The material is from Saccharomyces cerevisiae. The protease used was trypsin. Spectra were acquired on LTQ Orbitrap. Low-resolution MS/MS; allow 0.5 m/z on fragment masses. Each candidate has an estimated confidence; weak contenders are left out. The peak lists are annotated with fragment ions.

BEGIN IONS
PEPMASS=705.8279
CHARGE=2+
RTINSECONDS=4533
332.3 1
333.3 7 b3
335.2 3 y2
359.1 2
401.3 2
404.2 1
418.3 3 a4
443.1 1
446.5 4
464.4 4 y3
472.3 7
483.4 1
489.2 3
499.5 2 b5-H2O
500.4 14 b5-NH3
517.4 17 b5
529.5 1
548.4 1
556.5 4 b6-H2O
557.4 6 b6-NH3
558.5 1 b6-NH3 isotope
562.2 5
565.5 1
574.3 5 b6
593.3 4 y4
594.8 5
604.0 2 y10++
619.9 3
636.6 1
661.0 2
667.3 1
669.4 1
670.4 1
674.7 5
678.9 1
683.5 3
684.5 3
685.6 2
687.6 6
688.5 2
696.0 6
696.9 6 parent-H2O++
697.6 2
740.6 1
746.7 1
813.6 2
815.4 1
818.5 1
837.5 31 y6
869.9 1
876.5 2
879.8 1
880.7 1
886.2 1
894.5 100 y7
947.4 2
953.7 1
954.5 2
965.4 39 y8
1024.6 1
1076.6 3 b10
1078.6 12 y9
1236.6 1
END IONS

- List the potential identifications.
  FGQLAGPFEEC[Carbamidomethyl]R
Certainty: near certain

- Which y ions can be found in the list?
  y2, y3, y4, y6, y7, y8, y9 and y10.

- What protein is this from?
  Probable dipeptidyl peptidase 3 (YOL057W, Q08225), residues 508 to 519.